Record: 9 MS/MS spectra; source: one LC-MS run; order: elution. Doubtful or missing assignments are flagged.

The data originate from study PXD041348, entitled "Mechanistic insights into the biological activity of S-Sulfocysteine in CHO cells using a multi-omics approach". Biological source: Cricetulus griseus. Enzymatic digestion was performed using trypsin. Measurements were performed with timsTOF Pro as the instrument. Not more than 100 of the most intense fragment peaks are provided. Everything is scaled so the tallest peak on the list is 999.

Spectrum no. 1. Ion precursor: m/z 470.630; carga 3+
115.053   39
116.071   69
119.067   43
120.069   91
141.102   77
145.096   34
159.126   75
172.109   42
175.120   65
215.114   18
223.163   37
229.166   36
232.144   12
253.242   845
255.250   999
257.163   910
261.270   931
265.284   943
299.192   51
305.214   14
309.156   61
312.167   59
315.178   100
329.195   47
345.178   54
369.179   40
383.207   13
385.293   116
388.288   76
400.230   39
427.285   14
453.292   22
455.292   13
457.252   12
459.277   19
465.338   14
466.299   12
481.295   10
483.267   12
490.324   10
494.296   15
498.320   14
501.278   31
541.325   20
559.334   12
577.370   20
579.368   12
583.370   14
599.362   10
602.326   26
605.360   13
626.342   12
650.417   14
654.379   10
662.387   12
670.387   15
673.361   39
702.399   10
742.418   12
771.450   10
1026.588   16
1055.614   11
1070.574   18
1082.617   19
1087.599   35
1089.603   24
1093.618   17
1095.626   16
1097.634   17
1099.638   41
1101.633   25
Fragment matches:
* 175.120 = y1
* 232.144 = y2
* 329.195 = y3
* 400.230 = y4
* 501.278 = y5
* 602.326 = y6
* 673.361 = y7
* 215.114 = y2-NH3
* 312.167 = y3-NH3
* 383.207 = y4-NH3
* 483.267 = y5-H2O
* 305.214 = cleaved tag
Likeliest peptide: (tmtpro)-K(tmtpro)ATTAPGR, probability 0.90

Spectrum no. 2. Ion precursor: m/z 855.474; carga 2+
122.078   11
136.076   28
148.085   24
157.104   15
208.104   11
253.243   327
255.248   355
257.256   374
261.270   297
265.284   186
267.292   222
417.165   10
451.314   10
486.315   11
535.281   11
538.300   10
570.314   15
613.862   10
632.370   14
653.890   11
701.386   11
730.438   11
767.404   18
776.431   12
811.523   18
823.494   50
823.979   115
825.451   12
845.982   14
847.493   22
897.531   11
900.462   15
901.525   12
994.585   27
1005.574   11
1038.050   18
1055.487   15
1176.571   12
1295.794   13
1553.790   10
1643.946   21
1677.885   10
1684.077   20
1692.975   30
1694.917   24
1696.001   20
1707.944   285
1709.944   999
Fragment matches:
* 451.314 = y1
* 897.531 = y5
* 994.585 = y6
* 900.462 = b5
* 570.314 = y7-H2O++
* 535.281 = b2-H2O
* 1709.944 = precursor
* 136.076 = Imm-Y
Likeliest peptide: (tmtpro)-TM(ox)YPSPVYK(tmtpro), probability 0.90

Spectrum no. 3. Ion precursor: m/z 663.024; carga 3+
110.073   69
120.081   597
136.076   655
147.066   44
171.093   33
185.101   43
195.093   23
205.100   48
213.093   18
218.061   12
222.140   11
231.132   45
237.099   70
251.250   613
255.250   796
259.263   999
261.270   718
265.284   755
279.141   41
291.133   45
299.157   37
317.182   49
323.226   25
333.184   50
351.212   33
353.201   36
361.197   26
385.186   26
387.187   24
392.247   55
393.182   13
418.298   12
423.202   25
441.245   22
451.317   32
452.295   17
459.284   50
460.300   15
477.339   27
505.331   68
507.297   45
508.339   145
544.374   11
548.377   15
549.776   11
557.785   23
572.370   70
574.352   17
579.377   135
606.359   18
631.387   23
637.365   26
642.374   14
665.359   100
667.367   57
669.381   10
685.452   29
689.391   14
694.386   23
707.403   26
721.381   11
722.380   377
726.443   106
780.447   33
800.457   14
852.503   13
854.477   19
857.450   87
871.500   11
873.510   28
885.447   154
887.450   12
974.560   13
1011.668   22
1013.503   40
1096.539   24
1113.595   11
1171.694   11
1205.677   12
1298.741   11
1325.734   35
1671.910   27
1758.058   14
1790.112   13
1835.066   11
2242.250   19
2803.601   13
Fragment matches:
* 451.317 = y1
* 508.339 = y2
* 579.377 = y3
* 726.443 = y4
* 873.510 = y5
* 974.560 = y6
* 392.247 = b1
* 505.331 = b2
* 665.359 = b3
* 722.380 = b4
* 885.447 = b5
* 1013.503 = b6
* 1096.539 = b7-H2O
* 477.339 = a2
* 637.365 = a3
* 694.386 = a4
* 857.450 = a5
* 423.202 = internal FFAG
* 120.081 = Imm-F
* 136.076 = Imm-Y
Likeliest peptide: (tmtpro)-SLC(cam)GYQTFFAGK(tmtpro), probability 0.99

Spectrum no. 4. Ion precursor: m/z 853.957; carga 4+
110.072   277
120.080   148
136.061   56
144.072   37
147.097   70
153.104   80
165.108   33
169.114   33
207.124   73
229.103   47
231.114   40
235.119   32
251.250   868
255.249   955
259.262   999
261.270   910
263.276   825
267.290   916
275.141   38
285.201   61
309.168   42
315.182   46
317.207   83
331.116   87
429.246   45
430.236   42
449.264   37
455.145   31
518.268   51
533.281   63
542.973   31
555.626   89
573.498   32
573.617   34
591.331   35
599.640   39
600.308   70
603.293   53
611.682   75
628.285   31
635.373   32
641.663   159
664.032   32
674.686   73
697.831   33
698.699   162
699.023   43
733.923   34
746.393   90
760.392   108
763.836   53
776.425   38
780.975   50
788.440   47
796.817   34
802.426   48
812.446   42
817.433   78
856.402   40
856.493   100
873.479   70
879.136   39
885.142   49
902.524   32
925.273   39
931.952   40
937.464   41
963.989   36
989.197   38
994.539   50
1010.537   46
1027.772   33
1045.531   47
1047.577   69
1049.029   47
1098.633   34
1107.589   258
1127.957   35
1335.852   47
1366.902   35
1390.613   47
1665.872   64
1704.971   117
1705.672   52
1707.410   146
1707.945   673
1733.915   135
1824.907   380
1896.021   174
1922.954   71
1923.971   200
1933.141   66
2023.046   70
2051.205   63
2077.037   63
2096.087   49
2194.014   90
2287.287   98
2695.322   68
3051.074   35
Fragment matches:
* 760.392 = y8
* 873.479 = y9
* 1010.537 = y10
* 1107.589 = y11
* 664.032 = y19+++
* 555.626 = b8+++
* 1824.907 = b9
* 1923.971 = b10
* 2023.046 = b11
* 698.699 = b12+++
* 885.142 = b17+++
* 2077.037 = b12-NH3
* 110.072 = Imm-H
Likeliest peptide: (tmtpro)-K(tmtpro)MC(cam)EEHQLC(cam)VVAVLPHILDTGAAGR, probability 0.90

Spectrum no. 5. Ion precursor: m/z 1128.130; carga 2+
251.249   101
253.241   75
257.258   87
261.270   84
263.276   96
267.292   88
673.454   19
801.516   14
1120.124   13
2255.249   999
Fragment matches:
* 673.454 = b4
* 801.516 = b5
* 2255.249 = precursor
Likeliest peptide: (tmtpro)-AVVVQWGPC(cam)NFLEK(tmtpro), probability 0.60

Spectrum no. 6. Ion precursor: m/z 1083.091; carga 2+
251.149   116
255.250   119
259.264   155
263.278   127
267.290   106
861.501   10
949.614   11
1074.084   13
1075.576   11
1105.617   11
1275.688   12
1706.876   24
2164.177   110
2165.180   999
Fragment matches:
* 1074.084 = precursor-H2O++
* 2165.180 = precursor
Likeliest peptide: (tmtpro)-FETFC(cam)LDPSLVTK(tmtpro), probability 0.60

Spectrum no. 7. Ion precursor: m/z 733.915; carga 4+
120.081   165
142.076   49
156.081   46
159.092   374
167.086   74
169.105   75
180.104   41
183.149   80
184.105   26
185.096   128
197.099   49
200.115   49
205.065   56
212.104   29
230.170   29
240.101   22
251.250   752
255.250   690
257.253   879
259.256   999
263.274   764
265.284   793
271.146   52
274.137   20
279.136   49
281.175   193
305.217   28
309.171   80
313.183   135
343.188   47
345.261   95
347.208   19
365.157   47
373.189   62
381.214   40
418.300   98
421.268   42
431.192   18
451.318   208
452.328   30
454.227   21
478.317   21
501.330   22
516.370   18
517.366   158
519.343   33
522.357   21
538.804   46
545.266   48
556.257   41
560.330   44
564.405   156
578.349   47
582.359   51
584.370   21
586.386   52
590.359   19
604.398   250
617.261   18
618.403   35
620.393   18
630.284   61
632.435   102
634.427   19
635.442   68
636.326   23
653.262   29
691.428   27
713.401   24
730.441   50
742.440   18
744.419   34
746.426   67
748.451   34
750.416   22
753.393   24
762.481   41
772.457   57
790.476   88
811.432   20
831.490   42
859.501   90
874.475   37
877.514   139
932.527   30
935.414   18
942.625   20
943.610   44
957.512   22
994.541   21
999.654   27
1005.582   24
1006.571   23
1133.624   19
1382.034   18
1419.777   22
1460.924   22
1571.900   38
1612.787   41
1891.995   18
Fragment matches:
* 451.318 = y1
* 564.405 = y2
* 635.442 = y3
* 942.625 = y6
* 999.654 = y7
* 1571.900 = y13
* 418.300 = b1
* 517.366 = b2
* 604.398 = b3
* 790.476 = b4
* 877.514 = b5
* 1005.582 = b6
* 1133.624 = b8
* 618.403 = y3-NH3
* 586.386 = b3-H2O
* 772.457 = b4-H2O
* 859.501 = b5-H2O
* 762.481 = a4
* 159.092 = Imm-W
Likeliest peptide: (tmtpro)-IVSWSQAGVEPSIM(ox)GAGPIPAIK(tmtpro), probability 0.99

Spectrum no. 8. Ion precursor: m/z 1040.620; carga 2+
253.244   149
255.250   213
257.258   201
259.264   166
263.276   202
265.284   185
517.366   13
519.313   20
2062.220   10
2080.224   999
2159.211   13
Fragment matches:
* 519.313 = b2
* 2080.224 = precursor
Likeliest peptide: (tmtpro)-DVPIGSIIC(cam)ITVGK(tmtpro), probability 0.60

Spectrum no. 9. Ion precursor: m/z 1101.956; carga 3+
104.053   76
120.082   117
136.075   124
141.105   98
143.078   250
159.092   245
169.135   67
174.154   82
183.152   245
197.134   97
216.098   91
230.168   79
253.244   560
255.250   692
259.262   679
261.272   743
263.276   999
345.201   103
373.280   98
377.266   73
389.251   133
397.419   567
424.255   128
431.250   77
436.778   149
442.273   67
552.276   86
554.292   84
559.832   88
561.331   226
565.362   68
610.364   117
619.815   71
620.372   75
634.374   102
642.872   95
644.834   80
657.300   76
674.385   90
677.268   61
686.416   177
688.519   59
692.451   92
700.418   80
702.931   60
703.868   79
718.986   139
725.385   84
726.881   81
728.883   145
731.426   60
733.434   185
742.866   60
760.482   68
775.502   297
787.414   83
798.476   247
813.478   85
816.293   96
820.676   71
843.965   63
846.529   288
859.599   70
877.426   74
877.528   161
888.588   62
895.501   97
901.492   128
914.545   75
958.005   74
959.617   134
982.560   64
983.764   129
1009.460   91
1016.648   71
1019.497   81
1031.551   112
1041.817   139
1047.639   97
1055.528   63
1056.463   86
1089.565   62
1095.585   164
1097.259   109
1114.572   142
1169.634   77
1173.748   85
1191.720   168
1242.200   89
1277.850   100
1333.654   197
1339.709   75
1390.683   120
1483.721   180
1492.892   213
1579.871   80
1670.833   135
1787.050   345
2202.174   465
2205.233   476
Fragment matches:
* 565.362 = y3
* 775.502 = y5
* 888.588 = y6
* 959.617 = y7
* 1016.648 = y8
* 634.374 = b3
* 733.434 = b4
* 846.529 = b5
* 136.075 = Imm-Y
* 159.092 = Imm-W
Likeliest peptide: (tmtpro)-ESLVLPIYEGIPVLNC(cam)WGALPLGGK(tmtpro), probability 0.90